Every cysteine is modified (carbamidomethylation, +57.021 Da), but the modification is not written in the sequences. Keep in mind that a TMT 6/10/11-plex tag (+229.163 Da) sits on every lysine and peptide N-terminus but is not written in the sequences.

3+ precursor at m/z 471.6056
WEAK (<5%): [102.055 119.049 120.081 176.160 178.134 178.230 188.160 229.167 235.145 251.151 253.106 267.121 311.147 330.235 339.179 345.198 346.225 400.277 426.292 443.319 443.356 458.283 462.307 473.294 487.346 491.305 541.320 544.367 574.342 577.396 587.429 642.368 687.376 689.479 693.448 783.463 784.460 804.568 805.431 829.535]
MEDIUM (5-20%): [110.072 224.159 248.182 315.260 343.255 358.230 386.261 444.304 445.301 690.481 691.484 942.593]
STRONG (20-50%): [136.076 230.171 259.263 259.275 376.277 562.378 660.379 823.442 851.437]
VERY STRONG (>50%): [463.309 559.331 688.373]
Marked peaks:
- imm(E), 102.06
- imm(Y), 136.08
- tag ion, 230.17
- a1, 315.26
- b1, 343.26
- y1, 376.28
- b2-H2O, 426.29
- b2, 444.30
- y2-H2O, 445.30
- y2, 463.31
- b3-H2O, 541.32
- y3-H2O, 544.37
- b3, 559.33
- y3, 562.38
- a4, 660.38
- b4, 688.37
- a5, 823.44
- b5, 851.44
Candidate: LTDEYVSK
Confidence: secure
Modifications: only the fixed ones
Share of listed intensity explained: 69%
Neutral mass: 1411.795 Da
Stretches of unproven order: none

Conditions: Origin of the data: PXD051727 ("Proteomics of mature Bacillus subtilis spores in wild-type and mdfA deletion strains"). The sample was obtained from Bacillus subtilis PY79. Conditions of this sample: strain: PY79; material: mature spores; extract: high pH reversed-phase peptide fraction; fraction: 3. Proteins were subjected to digestion with trypsin. Measurements were performed with Orbitrap Fusion as the instrument.